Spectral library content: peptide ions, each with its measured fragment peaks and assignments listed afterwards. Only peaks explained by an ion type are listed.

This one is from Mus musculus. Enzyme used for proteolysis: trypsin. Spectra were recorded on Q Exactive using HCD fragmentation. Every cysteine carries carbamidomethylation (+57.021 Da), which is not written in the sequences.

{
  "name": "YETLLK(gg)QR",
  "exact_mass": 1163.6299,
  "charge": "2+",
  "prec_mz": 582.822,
  "productMz": [84.045, 86.097, 102.055, 136.076, 175.119, 187.143, 197.128, 215.138, 265.118, 293.113, 303.178, 376.148, 394.160, 427.764, 428.258, 489.233, 528.292, 545.314, 573.816, 658.398, 771.482, 854.519, 855.500, 872.529, 1001.575],
  "rel_int": [26, 149, 36, 1000, 174, 202, 19, 108, 728, 490, 168, 157, 221, 62, 22, 62, 24, 531, 30, 671, 362, 29, 29, 916, 114],
  "ann": ["E-H2O immonium", "L/I immonium", "E immonium", "Y immonium", "y1", "int TL-CO", "int TL-H2O", "int TL", "a2", "b2", "y2", "b3-H2O", "b3", "y6-H2O^2+", "y6-NH3^2+", "b4-H2O", "y3-NH3", "y3", "parent-H2O^2+", "y4", "y5", "y6-H2O", "y6-NH3", "y6", "y7"]
}
Estimated confidence: 0.99

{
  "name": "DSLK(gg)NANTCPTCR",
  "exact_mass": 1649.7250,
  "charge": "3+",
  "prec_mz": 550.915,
  "productMz": [133.043, 158.093, 175.071, 175.119, 186.087, 198.088, 203.066, 216.098, 262.086, 267.129, 298.139, 300.130, 335.148, 356.228, 436.197, 479.730, 515.241, 516.224, 533.250, 558.282, 659.794, 693.280, 743.367, 794.328, 908.361, 958.451, 979.398],
  "rel_int": [142, 16, 144, 77, 83, 21, 83, 87, 15, 85, 70, 18, 20, 16, 31, 28, 32, 32, 1000, 24, 30, 164, 20, 93, 24, 21, 31],
  "ann": ["C(cam) immonium", "y1-NH3", "a2", "y1", "int NA", "int NT-H2O", "b2", "int NT", "int TC", "y4^2+", "b3-H2O", "int NAN", "y2", "int LK(gg)", "y3", "b8^2+", "y4-H2O", "y4-NH3", "y4", "b4", "y10-NH3^2+", "y5", "b6", "y6", "y7", "b8", "y8"]
}
Estimated confidence: 0.99

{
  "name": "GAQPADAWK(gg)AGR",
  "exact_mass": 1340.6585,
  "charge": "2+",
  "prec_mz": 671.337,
  "productMz": [101.071, 129.066, 175.119, 229.130, 232.140, 257.123, 284.124, 303.177, 543.279, 545.313, 598.304, 731.393, 783.381, 802.424, 917.459, 988.488, 1085.547],
  "rel_int": [1000, 433, 106, 53, 55, 129, 120, 229, 482, 160, 209, 174, 43, 246, 230, 145, 947],
  "ann": ["a2", "b2", "y1", "a3", "y2", "b3", "int PAD", "y3", "y9^2+", "y4", "y10-H2O^2+", "y5", "int PADAWK(gg)", "y6", "y7", "y8", "y9"]
}
Estimated confidence: 0.99

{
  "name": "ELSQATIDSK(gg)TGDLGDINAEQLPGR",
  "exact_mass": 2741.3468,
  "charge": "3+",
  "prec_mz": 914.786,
  "productMz": [198.086, 215.138, 216.097, 225.123, 243.134, 287.135, 312.158, 329.191, 440.214, 442.278, 511.251, 529.260, 546.252, 570.332, 612.295, 699.380, 725.376, 770.413, 858.420, 884.456, 899.459, 927.449, 997.540, 1057.016, 1107.552, 1112.557, 1152.558, 1169.587, 1250.601, 1282.666, 1454.708, 1555.760],
  "rel_int": [51, 425, 224, 45, 144, 126, 62, 1000, 197, 244, 193, 99, 35, 251, 112, 317, 97, 318, 42, 697, 46, 40, 281, 64, 57, 138, 42, 634, 55, 208, 186, 226],
  "ann": ["int SQ-H2O", "a2", "int SQ", "b2-H2O", "b2", "int SQA", "b3-H2O", "y3", "b4-H2O", "y4", "b5-H2O", "b5", "int DSK(gg)T", "y5", "b6-H2O", "y6", "b7-H2O", "y7", "b8", "y8", "y16^2+", "b9-H2O", "y9", "y19^2+", "y20^2+", "y10", "y11-NH3", "y11", "y23^2+", "y12", "y14", "y15"]
}
Estimated confidence: 0.99

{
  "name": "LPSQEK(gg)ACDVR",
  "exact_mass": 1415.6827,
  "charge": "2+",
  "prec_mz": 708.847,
  "productMz": [175.118, 183.149, 185.092, 211.143, 274.187, 389.210, 549.241, 551.746, 594.773, 595.280, 603.781, 620.280, 652.305, 699.845, 862.416, 991.461, 1143.502, 1206.551],
  "rel_int": [167, 221, 35, 72, 1000, 52, 126, 44, 44, 52, 41, 153, 963, 53, 194, 242, 118, 344],
  "ann": ["y1", "a2", "int PS", "b2", "y2", "y3", "y4", "y8-NH3^2+", "y9-H2O^2+", "y9-H2O^2+ isotope", "y9^2+", "y5", "y10^2+", "parent-H2O^2+", "y6", "y7", "b9", "y9"]
}
Estimated confidence: 0.99